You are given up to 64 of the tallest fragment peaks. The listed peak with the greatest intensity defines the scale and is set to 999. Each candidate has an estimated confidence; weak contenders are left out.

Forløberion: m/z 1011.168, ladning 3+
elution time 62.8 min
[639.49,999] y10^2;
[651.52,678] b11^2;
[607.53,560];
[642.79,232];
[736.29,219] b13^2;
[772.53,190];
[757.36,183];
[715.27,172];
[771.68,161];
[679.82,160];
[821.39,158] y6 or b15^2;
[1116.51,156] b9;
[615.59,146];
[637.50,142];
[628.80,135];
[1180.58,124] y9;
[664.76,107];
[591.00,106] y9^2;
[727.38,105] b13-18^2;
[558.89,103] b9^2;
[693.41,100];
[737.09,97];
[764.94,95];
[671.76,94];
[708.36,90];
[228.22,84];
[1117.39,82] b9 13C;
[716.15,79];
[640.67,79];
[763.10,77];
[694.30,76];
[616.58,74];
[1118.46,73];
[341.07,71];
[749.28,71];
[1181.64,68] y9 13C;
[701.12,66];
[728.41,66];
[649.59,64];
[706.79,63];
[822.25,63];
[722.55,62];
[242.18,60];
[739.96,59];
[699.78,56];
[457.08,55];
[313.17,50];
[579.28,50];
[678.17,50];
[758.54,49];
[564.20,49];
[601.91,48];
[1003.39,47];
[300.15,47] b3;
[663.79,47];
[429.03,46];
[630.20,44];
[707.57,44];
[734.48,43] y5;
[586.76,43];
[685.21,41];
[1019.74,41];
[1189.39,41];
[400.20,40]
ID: LGEEM[Oxidation]FQHQNAIGAVLPPFDSWLLM[Oxidation]R
Probability: 0.90
Runners-up: none in contention
Formula: C137H207N35O39S2 | Theoretical neutral mass: 3030.4732 Da | Share of listed intensity explained: 38% | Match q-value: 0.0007 | Protein: Cystathionine gamma-synthase/O-acetylhomoserine (thiol)-lyase (metI, O31631) | Protein positions: 217-242 | Organism: Bacillus subtilis | Precursor neutral mass: 3030.482 Da

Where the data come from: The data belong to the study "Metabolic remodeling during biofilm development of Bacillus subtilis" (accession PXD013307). The sample comes from Bacillus subtilis subsp. subtilis NCIB 3610 = ATCC 6051 = DSM 10. The sample: strain: NCIB 3610; material: pellicle biofilm cells; time: 28 h. The digestion used trypsin. Precursors were fragmented using HCD. Fragment masses are of low resolution, good to about 0.5 m/z.